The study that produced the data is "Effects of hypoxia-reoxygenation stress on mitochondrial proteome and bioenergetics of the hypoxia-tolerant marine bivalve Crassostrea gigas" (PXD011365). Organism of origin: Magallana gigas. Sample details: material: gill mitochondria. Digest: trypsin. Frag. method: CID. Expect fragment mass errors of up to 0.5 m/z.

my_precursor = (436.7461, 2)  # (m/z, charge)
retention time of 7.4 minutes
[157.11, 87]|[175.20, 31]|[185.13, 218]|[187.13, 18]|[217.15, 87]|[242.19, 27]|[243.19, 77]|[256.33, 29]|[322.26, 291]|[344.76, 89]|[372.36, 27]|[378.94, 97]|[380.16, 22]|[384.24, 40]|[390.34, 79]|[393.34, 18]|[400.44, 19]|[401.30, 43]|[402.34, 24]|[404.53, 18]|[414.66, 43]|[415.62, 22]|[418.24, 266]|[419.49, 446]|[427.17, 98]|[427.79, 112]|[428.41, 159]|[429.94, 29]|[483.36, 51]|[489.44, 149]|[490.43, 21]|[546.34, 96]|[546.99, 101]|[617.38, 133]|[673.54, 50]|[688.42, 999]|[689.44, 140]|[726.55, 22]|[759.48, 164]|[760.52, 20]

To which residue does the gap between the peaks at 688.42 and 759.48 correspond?
Here the gap is 71.06, a match for alanine (A) with its residue mass of 71.04.

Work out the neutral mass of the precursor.
871.478 Da, found by subtracting 1.00728 from the m/z and multiplying the difference by 2.

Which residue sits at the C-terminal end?
It is lysine (K).

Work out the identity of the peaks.
ion	m/z
y3	390.34
y4	489.44
y5	617.38
y6	688.42
y6++	344.76
y7	759.48
b2	185.13
b3	256.33
b4	384.24
b5	483.36
b7	726.55
a2	157.11
p-H2O++	427.79
y4 isotope	490.43
y6 isotope	689.44
y7 isotope	760.52

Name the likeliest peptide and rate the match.
IAAQVNEK
Probability: 99%

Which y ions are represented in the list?
y3, y4, y5, y6 and y7.

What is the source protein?
Small ribosomal subunit protein eS19 (A0A8W8L2H8), residues 512 to 519; it is shared, with other genes numbering 6.